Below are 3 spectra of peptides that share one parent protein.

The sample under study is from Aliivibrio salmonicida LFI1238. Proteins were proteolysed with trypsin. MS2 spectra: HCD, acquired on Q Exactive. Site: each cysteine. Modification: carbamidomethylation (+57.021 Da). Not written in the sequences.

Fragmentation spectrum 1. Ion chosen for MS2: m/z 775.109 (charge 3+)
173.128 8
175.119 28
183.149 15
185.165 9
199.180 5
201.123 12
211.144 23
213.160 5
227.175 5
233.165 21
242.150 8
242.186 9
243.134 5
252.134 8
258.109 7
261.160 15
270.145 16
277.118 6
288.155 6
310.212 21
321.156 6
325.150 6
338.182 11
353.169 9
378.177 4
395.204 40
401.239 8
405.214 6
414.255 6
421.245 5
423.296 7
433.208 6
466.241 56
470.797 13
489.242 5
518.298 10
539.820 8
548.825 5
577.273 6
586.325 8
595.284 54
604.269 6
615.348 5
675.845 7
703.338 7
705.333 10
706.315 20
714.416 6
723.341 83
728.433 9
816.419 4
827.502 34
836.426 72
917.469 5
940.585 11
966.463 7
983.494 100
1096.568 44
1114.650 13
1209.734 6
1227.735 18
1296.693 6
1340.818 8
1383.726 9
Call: LKFEPLVISSLLFLQEAGYR, secure, 99%
Fragment assignments:
173.128 internal IS-CO
175.119 y1+
183.149 internal PL-CO
185.165 internal LV-CO
199.180 internal LL-CO
201.123 internal IS
211.144 internal PL
213.160 internal LV
227.175 internal LL
233.165 internal LF-CO
242.150 internal LQ
242.186 b2+
258.109 internal QE
261.160 internal LF
270.145 internal ISS-H2O
277.118 internal FE
288.155 internal ISS
310.212 internal PLV
321.156 y2-NH3+
338.182 y2+
353.169 y6-H2O++
378.177 y3-NH3+
395.204 y3+
401.239 internal ISSL
405.214 internal KFE
414.255 b7++
423.296 internal PLVI
466.241 y4+
470.797 b8++
518.298 b4+
548.825 b10-H2O++
577.273 y5-H2O+
595.284 y5+
615.348 b5+
705.333 y6-H2O+
706.315 y6-NH3+
723.341 y6+
728.433 b6+
827.502 b7+
836.426 y7+
940.585 b8+
966.463 y8-NH3+
983.494 y8+
1096.568 y9+
1114.650 b10+
1209.734 b11-H2O+
1227.735 b11+
1296.693 y11+
1340.818 b12+
1383.726 y12+

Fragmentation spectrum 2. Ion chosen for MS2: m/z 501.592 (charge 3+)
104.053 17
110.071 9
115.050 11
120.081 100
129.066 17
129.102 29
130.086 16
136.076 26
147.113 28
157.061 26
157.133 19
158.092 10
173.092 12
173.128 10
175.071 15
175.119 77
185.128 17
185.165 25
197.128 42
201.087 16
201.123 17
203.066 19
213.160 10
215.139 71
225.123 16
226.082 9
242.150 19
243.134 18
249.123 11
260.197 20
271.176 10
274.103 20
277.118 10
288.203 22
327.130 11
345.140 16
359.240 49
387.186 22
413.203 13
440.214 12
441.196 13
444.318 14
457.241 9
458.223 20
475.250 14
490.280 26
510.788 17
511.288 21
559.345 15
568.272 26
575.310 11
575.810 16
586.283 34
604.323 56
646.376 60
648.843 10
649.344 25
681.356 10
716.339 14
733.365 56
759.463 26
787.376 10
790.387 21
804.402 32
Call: QTDLQLAENMAIR, secure, 99%
Fragment assignments:
104.053 immonium M
158.092 y1-NH3+
175.119 y1+
271.176 y2-NH3+
288.203 y2+
327.130 b3-H2O+
345.140 b3+
359.240 y3+
440.214 b4-H2O+
441.196 b4-NH3+
458.223 b4+
490.280 y4+
568.272 b5-H2O+
586.283 b5+
604.323 y5+
681.356 b6-H2O+
716.339 y6-NH3+
733.365 y6+
787.376 y7-NH3+
804.402 y7+

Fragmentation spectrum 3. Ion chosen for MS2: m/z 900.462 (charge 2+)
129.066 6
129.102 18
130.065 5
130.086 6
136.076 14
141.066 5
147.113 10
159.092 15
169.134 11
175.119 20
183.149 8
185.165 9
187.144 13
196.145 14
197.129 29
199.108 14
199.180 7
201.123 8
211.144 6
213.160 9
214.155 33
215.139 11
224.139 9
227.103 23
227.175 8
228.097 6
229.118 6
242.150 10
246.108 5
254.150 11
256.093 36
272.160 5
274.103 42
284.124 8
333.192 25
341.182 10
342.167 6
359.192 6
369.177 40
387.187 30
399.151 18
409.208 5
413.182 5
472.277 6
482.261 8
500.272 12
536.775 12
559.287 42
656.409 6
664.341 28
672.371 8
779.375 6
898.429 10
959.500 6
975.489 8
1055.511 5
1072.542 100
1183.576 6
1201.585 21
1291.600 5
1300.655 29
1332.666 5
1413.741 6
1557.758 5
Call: DGTLIVEPPVDFQVDR, secure, 99%
Fragment assignments:
169.134 internal PV-CO
175.119 y1+
185.165 internal IV-CO
187.144 internal TL-CO
197.129 internal PV
199.108 internal EP-CO
199.180 internal LI-CO
201.123 internal VE-CO
213.160 internal IV
215.139 internal TL
227.103 internal EP
227.175 internal LI
229.118 internal VE
246.108 a3+
254.150 internal GTL-H2O
256.093 b3-H2O+
272.160 internal GTL
274.103 b3+
359.192 a4+
369.177 b4-H2O+
387.187 b4+
409.208 internal PPVD
472.277 a5+
482.261 b5-H2O+
500.272 b5+
536.775 y9++
664.341 y5+
779.375 y6+
975.489 y8+
1055.511 y9-NH3+
1072.542 y9+
1183.576 y10-H2O+
1201.585 y10+
1300.655 y11+
1413.741 y12+

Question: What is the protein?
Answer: Histidine biosynthesis bifunctional protein HisB (hisB, B6EJ90).

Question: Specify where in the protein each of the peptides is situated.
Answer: DGTLIVEPPVDFQVDR (13-28), LKFEPLVISSLLFLQEAGYR (32-51), QTDLQLAENMAIR (134-146).

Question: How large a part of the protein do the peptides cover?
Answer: In residues: 49 of 357, or 14%.